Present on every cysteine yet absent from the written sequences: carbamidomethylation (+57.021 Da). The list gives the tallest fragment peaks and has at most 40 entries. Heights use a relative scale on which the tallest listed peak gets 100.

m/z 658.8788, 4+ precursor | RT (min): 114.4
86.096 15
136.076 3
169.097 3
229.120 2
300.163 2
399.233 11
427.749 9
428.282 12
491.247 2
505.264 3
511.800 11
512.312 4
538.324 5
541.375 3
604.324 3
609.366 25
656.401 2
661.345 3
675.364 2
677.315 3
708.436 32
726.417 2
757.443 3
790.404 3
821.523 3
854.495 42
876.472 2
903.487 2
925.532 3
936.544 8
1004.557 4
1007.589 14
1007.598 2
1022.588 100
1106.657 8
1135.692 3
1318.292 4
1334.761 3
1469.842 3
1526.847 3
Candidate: NKGVPLVLDAVIDYLPAPTDIPAIK (confidence 99%)
Modified residues: none
Molecular formula: C123H202N28O35
Calculated mass: 2631.4887 Da
Explained intensity: 90%
Backbone bonds with an ion: 17 of 24
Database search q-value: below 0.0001
Organism: Pseudomonas fluorescens
Precursor neutral mass: 2631.486 Da
Order taken from the database: N1-G3, P5-L6, I12-D13, P22-K25
Ions assigned:
86.096 15 imm L/I
136.076 3 imm Y
169.097 3 int PA
229.120 2 int LD
300.163 2 b3
399.233 11 b4
427.749 9 y8++
428.282 12 y4
491.247 2 int VIDY
505.264 3 int IDYL
511.800 11 y10++
512.312 4 unassigned
538.324 5 int PLVLD
541.375 3 y5
604.324 3 unassigned
609.366 25 b6
656.401 2 y6
661.345 3 unassigned
675.364 2 unassigned
677.315 3 unassigned
708.436 32 b7
726.417 2 unassigned
757.443 3 y7
790.404 3 unassigned
821.523 3 b8
854.495 42 y8
876.472 2 unassigned
903.487 2 unassigned
925.532 3 y9
936.544 8 b9
1004.557 4 unassigned
1007.589 14 b10
1007.598 2 unassigned
1022.588 100 y10
1106.657 8 b11
1135.692 3 y11
1318.292 4 unassigned
1334.761 3 b13
1469.842 3 unassigned
1526.847 3 y14

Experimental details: The specimen is from Pseudomonas fluorescens. Cultures grown 24 h in BHI broth, pelleted; whole-cell lysates urea-denatured, cysteines alkylated with iodoacetamide, trypsin digested; nanoLC-MS/MS on TripleTOF 6600 with information-dependent acquisition, ProteinPilot search against UniProt P. fluorescens. Recorded for this sample: material: cells; medium: BHI broth; time: 24 h growth; extract: whole-cell lysate, tryptic digest. Protein digestion was performed with trypsin. Tandem mass spectra were obtained on TripleTOF 6600.